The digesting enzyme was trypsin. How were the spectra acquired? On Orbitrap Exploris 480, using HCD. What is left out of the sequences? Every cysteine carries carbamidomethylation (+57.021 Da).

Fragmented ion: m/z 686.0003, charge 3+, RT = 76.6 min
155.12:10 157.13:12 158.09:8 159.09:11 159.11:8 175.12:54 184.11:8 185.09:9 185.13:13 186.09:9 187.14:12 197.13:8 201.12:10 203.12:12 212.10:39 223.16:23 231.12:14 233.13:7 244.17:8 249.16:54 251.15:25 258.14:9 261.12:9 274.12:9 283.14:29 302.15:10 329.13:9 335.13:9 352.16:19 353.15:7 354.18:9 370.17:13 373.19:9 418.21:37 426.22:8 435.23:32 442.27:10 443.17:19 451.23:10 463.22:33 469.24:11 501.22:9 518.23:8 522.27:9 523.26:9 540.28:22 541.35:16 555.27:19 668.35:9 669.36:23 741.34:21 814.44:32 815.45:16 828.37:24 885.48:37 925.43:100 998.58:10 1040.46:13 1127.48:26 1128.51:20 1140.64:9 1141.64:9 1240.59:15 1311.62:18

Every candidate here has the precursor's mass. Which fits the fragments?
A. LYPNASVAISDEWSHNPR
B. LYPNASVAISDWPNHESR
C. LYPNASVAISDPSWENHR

C - LYPNASVAISDPSWENHR.

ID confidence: 99%
Fragment matches: 175.12 = y1 | 426.22 = y3 | 555.27 = y4 | 741.34 = y5 | 828.37 = y6 | 925.43 = y7 | 463.22 = y7^2 | 1040.46 = y8 | 1127.48 = y9 | 1240.59 = y10 | 1311.62 = y11 | 158.09 = y1-NH3 | 249.16 = a2 | 258.14 = int. ASV | 283.14 = int. PNA | 370.17 = int. PNAS | 469.24 = int. PNASV | 540.28 = int. PNASVA | 159.09 = imm(W)